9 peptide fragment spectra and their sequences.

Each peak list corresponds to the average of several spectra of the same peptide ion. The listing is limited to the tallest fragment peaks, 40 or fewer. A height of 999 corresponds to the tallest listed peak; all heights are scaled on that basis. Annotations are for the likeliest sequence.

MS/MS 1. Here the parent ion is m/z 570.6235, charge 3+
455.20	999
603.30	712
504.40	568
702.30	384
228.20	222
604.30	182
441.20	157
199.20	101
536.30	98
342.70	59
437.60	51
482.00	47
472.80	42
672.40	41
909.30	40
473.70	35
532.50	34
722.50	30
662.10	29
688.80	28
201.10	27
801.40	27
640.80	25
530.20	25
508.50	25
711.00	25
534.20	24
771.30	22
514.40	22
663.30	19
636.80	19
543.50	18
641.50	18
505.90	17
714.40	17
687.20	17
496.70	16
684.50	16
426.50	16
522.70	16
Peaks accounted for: 603.30: y5; 702.30: y6; 801.40: y7; 909.30: b8; 455.20: b8^2; 711.00: b13^2; 504.40: y4 or b9^2; 604.30: y5 iso1
Putative peptide: KLGM(+15.99)SM(+15.99)DNVVVTLDR
P(correct): 90%
PTMs: oxidation on M4 and oxidation on M6; Chemical formula: C70H124N20O25S2; Theoretical neutral mass: 1708.8488 Da

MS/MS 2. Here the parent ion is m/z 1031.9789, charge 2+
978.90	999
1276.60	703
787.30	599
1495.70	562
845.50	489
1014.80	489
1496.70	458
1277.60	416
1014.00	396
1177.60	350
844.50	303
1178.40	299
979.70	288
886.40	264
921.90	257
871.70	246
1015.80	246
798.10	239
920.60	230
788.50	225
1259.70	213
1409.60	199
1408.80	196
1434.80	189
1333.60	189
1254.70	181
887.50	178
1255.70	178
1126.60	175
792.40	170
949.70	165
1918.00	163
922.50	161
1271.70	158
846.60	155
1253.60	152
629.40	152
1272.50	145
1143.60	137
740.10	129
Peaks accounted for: 629.40: y5; 787.30: y7; 886.40: y8; 1143.60: y10; 1271.70: y11; 1408.80: y12; 1495.70: y13; 798.10: y14^2; 871.70: y15^2; 921.90: y16^2; 792.40: b7; 920.60: b8; 1177.60: b10; 1276.60: b11; 1333.60: b12; 1434.80: b13; 1126.60: y10-NH3; 1253.60: y11-H2O; 1254.70: y11-NH3; 1259.70: b11-NH3; 887.50: y8 iso1; 1178.40: b10 iso1; 1255.70: y11-NH3 iso1; 1272.50: y11 iso1; 1277.60: b11 iso1; 1496.70: y13 iso1
Putative peptide: GYTFVSHQQEVGTGYFDK
P(correct): 99%
PTMs: none; Chemical formula: C94H131N23O30; Theoretical neutral mass: 2061.9432 Da

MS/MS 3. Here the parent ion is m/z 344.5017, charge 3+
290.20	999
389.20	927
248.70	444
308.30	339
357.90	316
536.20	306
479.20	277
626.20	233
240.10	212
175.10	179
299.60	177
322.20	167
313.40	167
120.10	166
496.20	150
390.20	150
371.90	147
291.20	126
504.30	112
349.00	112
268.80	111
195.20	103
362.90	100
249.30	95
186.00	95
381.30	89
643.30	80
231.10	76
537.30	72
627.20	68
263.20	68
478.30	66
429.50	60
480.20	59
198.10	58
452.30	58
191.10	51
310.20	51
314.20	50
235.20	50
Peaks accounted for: 175.10: y1; 290.20: y2; 389.20: y3; 195.20: y3^2; 536.20: y4; 268.80: y4^2; 452.30: y7^2; 381.30: b3; 191.10: b3^2; 496.20: b4; 248.70: b4^2; 643.30: b5; 322.20: b5^2; 371.90: b6^2; 479.20: b4-NH3; 626.20: b5-NH3; 362.90: b6-H2O^2; 240.10: b4-NH3^2 or b4-H2O^2; 120.10: Imm-F; 390.20: y3 iso1; 480.20: b4-NH3 iso1; 537.30: y4 iso1; 627.20: b5-NH3 iso1
Putative peptide: KHDDFVDR
P(correct): 99%
PTMs: none; Chemical formula: C44H66N14O15; Theoretical neutral mass: 1030.4832 Da

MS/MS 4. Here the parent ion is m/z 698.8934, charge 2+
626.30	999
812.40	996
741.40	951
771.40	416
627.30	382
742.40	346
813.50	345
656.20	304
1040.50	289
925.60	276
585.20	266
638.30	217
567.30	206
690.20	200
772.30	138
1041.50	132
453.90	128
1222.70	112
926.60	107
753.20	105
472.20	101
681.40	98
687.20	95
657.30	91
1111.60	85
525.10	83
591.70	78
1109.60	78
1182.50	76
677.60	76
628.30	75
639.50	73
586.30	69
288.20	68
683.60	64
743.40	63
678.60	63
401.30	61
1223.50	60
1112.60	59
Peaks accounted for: 288.20: y2; 401.30: y3; 626.30: y5; 741.40: y6; 812.40: y7; 925.60: y8; 1040.50: y9; 1111.60: y10; 1182.50: y11; 591.70: y11^2; 472.20: b5; 585.20: b6; 656.20: b7; 771.40: b8; 1109.60: b11; 1222.70: b12; 567.30: b6-H2O; 638.30: b7-H2O; 586.30: b6 iso1; 627.30: y5 iso1; 657.30: b7 iso1; 742.40: y6 iso1; 772.30: b8 iso1; 813.50: y7 iso1; 926.60: y8 iso1; 1041.50: y9 iso1; 1112.60: y10 iso1; 1223.50: b12 iso1
Putative peptide: LTAADLADPQLLR
P(correct): 99%
PTMs: none; Chemical formula: C61H105N17O20; Theoretical neutral mass: 1395.7722 Da

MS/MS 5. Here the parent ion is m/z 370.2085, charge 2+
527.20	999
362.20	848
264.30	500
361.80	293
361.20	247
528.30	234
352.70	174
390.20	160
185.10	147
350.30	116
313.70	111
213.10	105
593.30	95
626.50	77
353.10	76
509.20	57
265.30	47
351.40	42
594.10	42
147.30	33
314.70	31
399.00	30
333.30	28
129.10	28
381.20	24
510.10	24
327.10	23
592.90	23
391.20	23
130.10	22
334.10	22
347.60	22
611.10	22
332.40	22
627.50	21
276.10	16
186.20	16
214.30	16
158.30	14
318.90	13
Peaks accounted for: 147.30: y1; 276.10: y2; 333.30: y3; 390.20: y4; 527.20: y5; 264.30: y5^2; 626.50: y6; 313.70: y6^2; 213.10: b2; 350.30: b3; 593.30: b6; 129.10: y1-H2O; 509.20: y5-H2O; 332.40: b3-H2O; 185.10: a2; 361.20: precursor-H2O^2; 391.20: y4 iso1; 510.10: y5-H2O iso1; 528.30: y5 iso1; 627.50: y6 iso1
Putative peptide: IVHGGEK
P(correct): 99%
PTMs: none; Chemical formula: C32H54N10O10; Theoretical neutral mass: 738.4024 Da

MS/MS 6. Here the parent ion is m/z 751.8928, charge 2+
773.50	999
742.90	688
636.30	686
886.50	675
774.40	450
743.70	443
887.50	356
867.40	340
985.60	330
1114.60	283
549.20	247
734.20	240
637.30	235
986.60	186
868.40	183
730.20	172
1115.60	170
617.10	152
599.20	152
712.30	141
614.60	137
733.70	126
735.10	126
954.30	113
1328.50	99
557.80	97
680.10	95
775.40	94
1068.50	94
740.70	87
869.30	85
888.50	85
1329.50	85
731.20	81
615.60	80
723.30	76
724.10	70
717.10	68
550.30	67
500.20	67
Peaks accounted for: 549.20: y4; 636.30: y5; 773.50: y6; 886.50: y7; 985.60: y8; 1114.60: y9; 557.80: y9^2; 614.60: y10^2; 680.10: y11^2; 723.30: y12^2; 617.10: b6; 730.20: b7; 867.40: b8; 954.30: b9; 1068.50: b10; 1328.50: b12; 500.20: b5-H2O; 599.20: b6-H2O; 712.30: b7-H2O; 742.90: precursor-H2O^2; 550.30: y4 iso1; 637.30: y5 iso1; 731.20: b7 iso1; 774.40: y6 iso1; 868.40: b8 iso1; 887.50: y7 iso1; 986.60: y8 iso1; 1115.60: y9 iso1; 1329.50: b12 iso1
Putative peptide: GSMIEVLHSNFIR
P(correct): 99%
PTMs: none; Chemical formula: C66H107N19O19S; Theoretical neutral mass: 1501.7711 Da

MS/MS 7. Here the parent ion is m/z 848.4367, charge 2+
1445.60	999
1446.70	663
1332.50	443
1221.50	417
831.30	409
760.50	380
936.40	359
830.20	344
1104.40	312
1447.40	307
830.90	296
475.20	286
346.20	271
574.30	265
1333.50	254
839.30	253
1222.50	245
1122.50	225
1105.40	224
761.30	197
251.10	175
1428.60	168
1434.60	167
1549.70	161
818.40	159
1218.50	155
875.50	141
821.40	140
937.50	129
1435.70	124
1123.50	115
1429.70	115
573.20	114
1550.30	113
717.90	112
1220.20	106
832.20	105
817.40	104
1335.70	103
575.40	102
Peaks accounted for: 475.20: y4; 760.50: y7; 875.50: y8; 1104.40: y10; 1218.50: y11; 1332.50: y12; 1445.60: y13; 251.10: b2; 821.40: b7; 936.40: b8; 1122.50: b10; 1221.50: b11; 1335.70: b12; 1434.60: b13; 717.90: b13^2; 1549.70: b14; 1428.60: y13-NH3; 346.20: b3-H2O; 574.30: y5 or b5-H2O; 839.30: precursor-H2O^2; 937.50: b8 iso1; 1105.40: y10 iso1; 1123.50: b10 iso1; 1222.50: b11 iso1; 1333.50: y12 iso1; 1429.70: y13-NH3 iso1; 1435.70: b13 iso1; 1446.70: y13 iso1
Putative peptide: HIINNTQDSVVNVDK
P(correct): 99%
PTMs: none; Chemical formula: C71H118N22O26; Theoretical neutral mass: 1694.8588 Da

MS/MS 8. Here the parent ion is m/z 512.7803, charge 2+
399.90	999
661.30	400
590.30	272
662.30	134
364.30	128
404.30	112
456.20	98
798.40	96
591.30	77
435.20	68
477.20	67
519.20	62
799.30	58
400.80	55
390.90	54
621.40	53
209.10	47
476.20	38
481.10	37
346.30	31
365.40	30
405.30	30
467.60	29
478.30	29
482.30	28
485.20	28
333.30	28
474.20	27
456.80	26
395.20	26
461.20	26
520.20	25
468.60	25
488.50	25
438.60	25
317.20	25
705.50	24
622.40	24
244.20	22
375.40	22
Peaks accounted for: 333.30: y3; 404.30: y4; 519.20: y5; 590.30: y6; 661.30: y7; 798.40: y8; 399.90: y8^2; 456.20: y9^2; 364.30: b3; 435.20: b4; 621.40: b6; 209.10: b2-H2O; 346.30: b3-H2O; 365.40: b3 iso1; 405.30: y4 iso1; 520.20: y5 iso1; 591.30: y6 iso1; 622.40: b6 iso1; 662.30: y7 iso1; 799.30: y8 iso1
Putative peptide: ILHAADATGR
P(correct): 99%
PTMs: none; Chemical formula: C43H73N15O14; Theoretical neutral mass: 1023.5461 Da

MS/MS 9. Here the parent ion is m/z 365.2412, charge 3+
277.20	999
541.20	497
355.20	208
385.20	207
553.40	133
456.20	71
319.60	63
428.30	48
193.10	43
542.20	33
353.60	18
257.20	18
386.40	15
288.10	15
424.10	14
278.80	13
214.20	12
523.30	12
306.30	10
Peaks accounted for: 385.20: y3; 193.10: y3^2; 456.20: y4; 553.40: y5; 277.20: y5^2; 428.30: b4; 541.20: b5; 319.60: b6^2; 355.20: b7^2; 386.40: y3 iso1; 542.20: b5 iso1
Putative peptide: KVISLPAPLR
P(correct): 99%
PTMs: none; Chemical formula: C51H92N14O12; Theoretical neutral mass: 1092.7019 Da

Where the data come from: Species of origin: Escherichia coli. Fragmentation was carried out by CID. Expect fragment mass errors of up to 0.5 m/z.